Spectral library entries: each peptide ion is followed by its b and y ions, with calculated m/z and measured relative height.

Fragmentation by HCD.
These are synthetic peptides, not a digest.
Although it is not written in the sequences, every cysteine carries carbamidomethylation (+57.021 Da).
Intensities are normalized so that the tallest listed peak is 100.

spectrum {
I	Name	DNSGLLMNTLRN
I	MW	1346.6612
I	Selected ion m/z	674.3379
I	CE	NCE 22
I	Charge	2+
m/z & Intensity & annotation \\
133.061 & 10 & y1 \\
230.077 & 27 & b2 \\
289.162 & 32 & y2 \\
317.109 & 12 & b3 \\
374.131 & 19 & b4 \\
402.246 & 15 & y3 \\
431.234 & 1 & y7^2 \\
487.215 & 46 & b5 \\
487.776 & 2 & y8^2 \\
503.294 & 20 & y4 \\
516.287 & 1 & y9^2 \\
559.803 & 17 & y10^2 \\
600.299 & 44 & b6 \\
608.311 & 49 & b11^2 \\
616.824 & 3 & y11^2 \\
617.337 & 63 & y5 \\
731.339 & 20 & b7 \\
748.377 & 98 & y6 \\
845.382 & 4 & b8 \\
861.461 & 100 & y7 \\
946.430 & 4 & b9 \\
974.545 & 13 & y8 \\
1031.567 & 22 & y9 \\
1059.514 & 4 & b10 \\
1118.599 & 16 & y10 \\
1215.615 & 5 & b11 \\
}

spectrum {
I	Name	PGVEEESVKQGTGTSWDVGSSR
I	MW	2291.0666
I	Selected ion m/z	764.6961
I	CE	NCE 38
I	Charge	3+
m/z & Intensity & annotation \\
155.081 & 100 & b2 \\
175.119 & 27 & y1 \\
254.150 & 44 & b3 \\
262.151 & 6 & y2 \\
349.183 & 6 & y3 \\
383.193 & 23 & b4 \\
406.204 & 32 & y4 \\
505.273 & 84 & y5 \\
512.235 & 13 & b5 \\
620.300 & 34 & y6 \\
621.304 & 12 & b12^2 \\
641.278 & 12 & b6 \\
700.339 & 5 & b14^2 \\
728.310 & 10 & b7 \\
733.355 & 5 & y14^2 \\
806.379 & 22 & y7 \\
893.411 & 26 & y8 \\
894.408 & 16 & b17^2 \\
955.448 & 5 & y18^2 \\
955.473 & 5 & b9 \\
994.459 & 9 & y9 \\
1051.480 & 25 & y10 \\
1152.528 & 17 & y11 \\
1209.549 & 42 & y12 \\
1337.608 & 18 & y13 \\
1465.703 & 8 & y14 \\
}

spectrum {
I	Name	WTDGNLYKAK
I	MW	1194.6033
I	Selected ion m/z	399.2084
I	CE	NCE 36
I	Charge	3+
m/z & Intensity & annotation \\
147.113 & 46 & y1 \\
218.150 & 100 & y2 \\
255.158 & 4 & y4^2 \\
288.134 & 5 & b2 \\
311.700 & 2 & y5^2 \\
346.245 & 66 & y3 \\
368.721 & 2 & y6^2 \\
454.745 & 2 & y8^2 \\
460.183 & 2 & b4 \\
509.308 & 82 & y4 \\
622.392 & 25 & y5 \\
736.435 & 6 & y6 \\
793.457 & 16 & y7 \\
908.484 & 5 & y8 \\
}

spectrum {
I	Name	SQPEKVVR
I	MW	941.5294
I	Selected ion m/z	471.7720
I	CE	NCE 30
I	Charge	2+
m/z & Intensity & annotation \\
175.119 & 5 & y1 \\
216.098 & 32 & b2 \\
251.179 & 1 & y4^2 \\
274.187 & 2 & y2 \\
315.700 & 1 & y5^2 \\
364.227 & 68 & y6^2 \\
373.256 & 4 & y3 \\
428.256 & 1 & y7^2 \\
501.351 & 12 & y4 \\
630.393 & 7 & y5 \\
727.446 & 100 & y6 \\
768.425 & 1 & b7 \\
}

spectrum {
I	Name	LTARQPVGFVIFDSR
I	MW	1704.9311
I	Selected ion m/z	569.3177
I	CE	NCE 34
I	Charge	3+
m/z & Intensity & annotation \\
175.119 & 8 & y1 \\
215.139 & 8 & b2 \\
262.151 & 100 & y2 \\
285.672 & 9 & b5^2 \\
286.176 & 4 & b3 \\
319.169 & 3 & y5^2 \\
334.198 & 8 & b6^2 \\
377.178 & 16 & y3 \\
383.732 & 3 & b7^2 \\
412.243 & 4 & b8^2 \\
442.277 & 7 & b4 \\
485.777 & 7 & b9^2 \\
524.246 & 63 & y4 \\
535.311 & 1 & b10^2 \\
570.336 & 37 & b5 \\
637.330 & 85 & y5 \\
710.888 & 2 & y12^2 \\
736.399 & 33 & y6 \\
746.407 & 24 & y13^2 \\
766.457 & 12 & b7 \\
796.931 & 20 & y14^2 \\
823.478 & 40 & b8 \\
883.467 & 9 & y7 \\
940.489 & 58 & y8 \\
970.547 & 42 & b9 \\
1039.557 & 4 & y9 \\
1069.615 & 18 & b10 \\
1136.610 & 1 & y10 \\
1264.668 & 1 & y11 \\
}

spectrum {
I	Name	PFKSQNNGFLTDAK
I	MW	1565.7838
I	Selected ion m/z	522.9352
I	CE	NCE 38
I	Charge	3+
m/z & Intensity & annotation \\
147.113 & 60 & y1 \\
218.150 & 100 & y2 \\
245.128 & 22 & b2 \\
333.177 & 29 & y3 \\
351.682 & 5 & b6^2 \\
373.223 & 7 & b3 \\
434.225 & 59 & y4 \\
437.214 & 5 & b8^2 \\
460.255 & 6 & b4 \\
547.309 & 56 & y5 \\
588.314 & 8 & b5 \\
661.839 & 4 & y12^2 \\
694.377 & 14 & y6 \\
702.357 & 9 & b6 \\
751.398 & 27 & y7 \\
865.441 & 5 & y8 \\
873.421 & 7 & b8 \\
}

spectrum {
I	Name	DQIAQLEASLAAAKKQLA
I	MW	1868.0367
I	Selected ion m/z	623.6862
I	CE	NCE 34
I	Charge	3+
m/z & Intensity & annotation \\
203.139 & 3 & y2 \\
244.093 & 100 & b2 \\
331.198 & 2 & y3 \\
357.177 & 16 & b3 \\
400.753 & 1 & y8^2 \\
428.214 & 4 & b4 \\
457.295 & 1 & y9^2 \\
459.293 & 7 & y4 \\
500.811 & 3 & y10^2 \\
536.330 & 4 & y11^2 \\
587.388 & 6 & y5 \\
600.851 & 12 & y12^2 \\
657.393 & 17 & y13^2 \\
658.425 & 8 & y6 \\
669.357 & 1 & b6 \\
721.422 & 13 & y14^2 \\
729.462 & 11 & y7 \\
756.941 & 36 & y15^2 \\
800.499 & 16 & y8 \\
813.483 & 18 & y16^2 \\
913.583 & 5 & y9 \\
1000.615 & 7 & y10 \\
1071.652 & 7 & y11 \\
1200.695 & 6 & y12 \\
1313.779 & 2 & y13 \\
}

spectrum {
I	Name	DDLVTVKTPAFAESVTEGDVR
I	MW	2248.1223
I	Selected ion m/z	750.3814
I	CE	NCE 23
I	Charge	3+
m/z & Intensity & annotation \\
175.119 & 6 & y1 \\
231.061 & 2 & b2 \\
274.187 & 17 & y2 \\
338.667 & 1 & y6^2 \\
344.145 & 28 & b3 \\
388.201 & 1 & y7^2 \\
389.214 & 5 & y3 \\
431.717 & 2 & y8^2 \\
443.214 & 19 & b4 \\
446.236 & 25 & y4 \\
496.238 & 2 & y9^2 \\
531.757 & 1 & y10^2 \\
544.261 & 6 & b5 \\
575.278 & 26 & y5 \\
594.319 & 5 & b11^2 \\
605.291 & 1 & y11^2 \\
629.838 & 10 & b12^2 \\
643.330 & 7 & b6 \\
676.326 & 100 & y6 \\
689.336 & 2 & y13^2 \\
694.359 & 11 & b13^2 \\
737.875 & 13 & b14^2 \\
775.394 & 23 & y7 \\
803.907 & 4 & y15^2 \\
837.933 & 8 & b16^2 \\
853.441 & 4 & y16^2 \\
862.427 & 28 & y8 \\
872.472 & 5 & b8 \\
903.965 & 21 & y17^2 \\
953.499 & 9 & y18^2 \\
991.469 & 15 & y9 \\
1040.562 & 9 & b10 \\
1062.506 & 6 & y10 \\
1187.631 & 5 & b11 \\
1258.668 & 4 & b12 \\
1387.710 & 2 & b13 \\
}

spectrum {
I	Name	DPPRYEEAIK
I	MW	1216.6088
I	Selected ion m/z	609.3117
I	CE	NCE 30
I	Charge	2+
m/z & Intensity & annotation \\
147.113 & 7 & y1 \\
213.087 & 1 & b2 \\
260.197 & 2 & y2 \\
331.234 & 2 & y3 \\
444.198 & 1 & b7^2 \\
454.745 & 1 & y7^2 \\
460.277 & 1 & y4 \\
479.717 & 1 & b8^2 \\
503.272 & 1 & y8^2 \\
536.259 & 1 & b9^2 \\
551.798 & 100 & y9^2 \\
752.383 & 1 & y6 \\
758.347 & 1 & b6 \\
887.389 & 1 & b7 \\
908.484 & 1 & y7 \\
958.427 & 3 & b8 \\
1005.536 & 2 & y8 \\
1071.510 & 2 & b9 \\
}

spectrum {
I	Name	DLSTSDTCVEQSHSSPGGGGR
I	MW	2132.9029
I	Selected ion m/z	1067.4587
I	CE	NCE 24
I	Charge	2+
m/z & Intensity & annotation \\
500.258 & 100 & y6 \\
587.290 & 44 & y7 \\
674.322 & 47 & y8 \\
758.334 & 46 & y15^2 \\
859.363 & 26 & y17^2 \\
898.413 & 28 & y10 \\
909.887 & 37 & y18^2 \\
953.403 & 45 & y19^2 \\
1009.945 & 59 & y20^2 \\
1026.471 & 36 & y11 \\
1155.514 & 40 & y12 \\
1460.596 & 23 & b13 \\
1515.661 & 28 & y15 \\
1547.628 & 34 & b14 \\
1634.660 & 46 & b15 \\
}